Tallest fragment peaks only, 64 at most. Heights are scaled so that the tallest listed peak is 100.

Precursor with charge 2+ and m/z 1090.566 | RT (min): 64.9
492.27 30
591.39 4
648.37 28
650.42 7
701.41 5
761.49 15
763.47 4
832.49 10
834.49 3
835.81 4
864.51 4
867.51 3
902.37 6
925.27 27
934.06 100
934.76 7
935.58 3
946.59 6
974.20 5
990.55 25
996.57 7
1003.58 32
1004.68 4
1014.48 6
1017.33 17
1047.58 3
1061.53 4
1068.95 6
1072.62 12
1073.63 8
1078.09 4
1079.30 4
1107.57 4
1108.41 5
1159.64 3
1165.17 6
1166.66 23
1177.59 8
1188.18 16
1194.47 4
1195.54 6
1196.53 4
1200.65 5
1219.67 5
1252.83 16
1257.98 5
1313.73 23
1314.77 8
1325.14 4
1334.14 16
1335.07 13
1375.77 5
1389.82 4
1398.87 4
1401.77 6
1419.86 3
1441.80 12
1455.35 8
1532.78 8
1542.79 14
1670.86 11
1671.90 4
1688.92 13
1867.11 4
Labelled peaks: {"y5": 591.39, "y6": 648.37, "y7": 761.49, "y8": 832.49, "y9": 946.59, "y10": 1003.58, "y11": 1166.66, "y12": 1313.73, "y13": 1441.80, "y14": 1542.79, "y15": 1670.86, "y17": 1867.11, "y17 2+": 934.06, "y18 2+": 990.55, "b8": 867.51, "b9": 1014.48, "b10": 1177.59, "b13": 1419.86, "b14": 1532.78, "b16": 1688.92, "y17-H2O 2+": 925.27, "y19-H2O 2+": 1017.33, "b9-H2O": 996.57, "b10-H2O": 1159.64, "b13-H2O": 1401.77, "y4 or b5-H2O": 492.27, "y10 M+1": 1004.68, "y12 M+1": 1314.77}
Possible sequences:
#1 EALPVQTQFYGNALGVSMVR (prob. 0.99)
PTMs: none; Elemental formula: C97H154N26O29S; Calculated mass: 2179.1096 Da; Share of listed intensity explained: 67%; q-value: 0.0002; Taxon: Acidithiobacillus caldus; Precursor neutral mass: 2179.117 Da

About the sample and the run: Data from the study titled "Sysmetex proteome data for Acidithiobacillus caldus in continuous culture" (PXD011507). Derived from Acidithiobacillus caldus. Digest: trypsin. Acquisition: CID on LTQ Orbitrap Elite. The fragment scans are low resolution (about ±0.5 m/z).